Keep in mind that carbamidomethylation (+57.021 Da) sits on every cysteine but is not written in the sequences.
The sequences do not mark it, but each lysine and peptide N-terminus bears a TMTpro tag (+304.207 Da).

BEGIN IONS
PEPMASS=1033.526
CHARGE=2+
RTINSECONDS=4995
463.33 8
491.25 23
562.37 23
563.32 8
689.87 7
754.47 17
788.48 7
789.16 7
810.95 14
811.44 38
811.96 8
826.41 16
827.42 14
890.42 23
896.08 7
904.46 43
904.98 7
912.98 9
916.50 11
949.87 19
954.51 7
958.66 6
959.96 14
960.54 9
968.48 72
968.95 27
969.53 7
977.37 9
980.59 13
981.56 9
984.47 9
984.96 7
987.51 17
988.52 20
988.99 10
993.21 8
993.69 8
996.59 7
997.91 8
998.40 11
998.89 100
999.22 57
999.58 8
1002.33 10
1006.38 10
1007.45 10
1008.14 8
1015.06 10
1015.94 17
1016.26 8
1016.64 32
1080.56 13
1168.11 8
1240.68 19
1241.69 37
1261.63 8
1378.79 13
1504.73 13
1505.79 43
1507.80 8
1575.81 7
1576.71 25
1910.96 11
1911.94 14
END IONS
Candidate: WAPEQAGPVHENWQL
Chance of being right: 0.85
Other candidates: other 0.15
Formula: C89[13C]7H137N23[15N]2O26
Matched intensity: 16%
Bond coverage: 7 of 14
Organism: Streptomyces formicae
Precursor neutral mass: 2065.037 Da
Fragment annotation: 463.33 a1, 491.25 b1, 562.37 b2, 563.32 b2 M+1, 788.48 b4, 810.95 b12 2+, 826.41 y6, 916.50 b5, 987.51 b6, 1240.68 b9, 1261.63 y11-NH3, 1504.73 y13, 1575.81 y14

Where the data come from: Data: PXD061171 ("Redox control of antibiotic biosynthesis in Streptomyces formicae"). Biological source: Streptomyces formicae. Sample details: material: whole-cell biomass; medium: SFM agar; time: 5 days growth. Cleaved with trypsin. Fragmentation was carried out by CID, with Orbitrap Eclipse as the instrument. Fragment masses are of low resolution, good to about 0.5 m/z.